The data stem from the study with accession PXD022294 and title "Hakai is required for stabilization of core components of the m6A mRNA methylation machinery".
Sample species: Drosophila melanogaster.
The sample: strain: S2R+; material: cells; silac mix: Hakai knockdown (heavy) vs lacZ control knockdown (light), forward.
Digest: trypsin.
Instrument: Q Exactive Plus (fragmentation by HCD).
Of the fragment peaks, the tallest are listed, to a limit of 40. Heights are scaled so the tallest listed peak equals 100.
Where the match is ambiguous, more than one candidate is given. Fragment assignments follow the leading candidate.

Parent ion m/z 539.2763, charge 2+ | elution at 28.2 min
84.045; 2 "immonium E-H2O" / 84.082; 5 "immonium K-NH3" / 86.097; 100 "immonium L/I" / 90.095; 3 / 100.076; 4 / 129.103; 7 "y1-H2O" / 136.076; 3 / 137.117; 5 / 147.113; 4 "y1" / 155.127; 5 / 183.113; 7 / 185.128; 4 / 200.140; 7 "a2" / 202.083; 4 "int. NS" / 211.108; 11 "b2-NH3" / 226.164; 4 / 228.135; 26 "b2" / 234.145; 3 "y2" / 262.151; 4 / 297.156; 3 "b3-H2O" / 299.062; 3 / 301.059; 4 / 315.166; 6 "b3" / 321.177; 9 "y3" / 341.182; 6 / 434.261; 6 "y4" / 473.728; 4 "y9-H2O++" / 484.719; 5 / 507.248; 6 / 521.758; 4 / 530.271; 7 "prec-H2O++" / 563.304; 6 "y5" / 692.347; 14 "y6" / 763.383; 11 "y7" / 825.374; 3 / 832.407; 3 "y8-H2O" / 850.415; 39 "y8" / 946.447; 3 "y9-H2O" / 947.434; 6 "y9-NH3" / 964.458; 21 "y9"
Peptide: INSAEELSSK 0.99
Elemental formula: C44H76N12O19; Bond coverage: 9 of 9; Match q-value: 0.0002; Protein: Vacuolar protein sorting 33B (Vps33B, Q9VBR1); Protein positions: 541-550; Organism: Drosophila melanogaster; Neutral mass: 1076.538 Da; Residues the ladder does not order: none